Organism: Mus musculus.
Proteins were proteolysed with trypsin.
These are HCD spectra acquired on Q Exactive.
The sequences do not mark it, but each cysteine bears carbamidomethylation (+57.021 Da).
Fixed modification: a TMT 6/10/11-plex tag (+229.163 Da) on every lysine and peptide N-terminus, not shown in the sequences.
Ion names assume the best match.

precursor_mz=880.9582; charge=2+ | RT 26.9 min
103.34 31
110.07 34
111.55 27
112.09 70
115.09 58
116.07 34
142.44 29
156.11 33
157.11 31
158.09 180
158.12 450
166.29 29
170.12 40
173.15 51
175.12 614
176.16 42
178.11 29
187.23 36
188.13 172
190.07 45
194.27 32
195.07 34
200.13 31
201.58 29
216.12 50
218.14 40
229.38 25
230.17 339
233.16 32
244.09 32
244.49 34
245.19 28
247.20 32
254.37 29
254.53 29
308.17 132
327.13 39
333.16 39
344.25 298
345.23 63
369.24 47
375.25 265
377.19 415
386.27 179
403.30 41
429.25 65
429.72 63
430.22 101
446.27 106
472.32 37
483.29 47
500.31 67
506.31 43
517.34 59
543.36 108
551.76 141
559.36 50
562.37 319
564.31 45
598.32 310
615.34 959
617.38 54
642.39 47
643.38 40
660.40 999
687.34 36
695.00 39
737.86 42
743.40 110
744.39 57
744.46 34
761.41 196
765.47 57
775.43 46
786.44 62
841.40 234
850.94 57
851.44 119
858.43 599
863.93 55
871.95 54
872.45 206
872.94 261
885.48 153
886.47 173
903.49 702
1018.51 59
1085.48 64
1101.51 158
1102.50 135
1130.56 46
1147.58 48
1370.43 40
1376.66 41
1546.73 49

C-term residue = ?
R (arginine).

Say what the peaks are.
* 112.09 = immonium R-NH3
* 157.11 = y1-H2O
* 158.09 = y1-NH3
* 175.12 = y1
* 230.17 = tag ion
* 244.09 = int(DQ)
* 345.23 = y3
* 386.27 = b1
* 429.25 = y4-NH3
* 446.27 = y4
* 472.32 = a2
* 483.29 = b2-NH3
* 500.31 = b2
* 559.36 = y5
* 598.32 = b3-NH3
* 615.34 = b3
* 642.39 = y6-H2O
* 643.38 = y6-NH3
* 660.40 = y6
* 743.40 = b4
* 775.43 = y7
* 841.40 = b5-NH3
* 858.43 = b5
* 871.95 = precursor-H2O^2
* 872.45 = precursor-NH3^2
* 872.94 = precursor-NH3^2 isotope
* 885.48 = y8-H2O
* 903.49 = y8
* 1018.51 = y9
* 1101.51 = b7

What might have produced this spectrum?
RNDQDQDTITGLR
Match confidence: high, 99%

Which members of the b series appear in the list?
b1, b2, b3, b4, b5 and b7.

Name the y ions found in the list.
y1, y3, y4, y5, y6, y7, y8 and y9.

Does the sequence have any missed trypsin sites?
The missed-cleavage count is 1, with no cut after R1.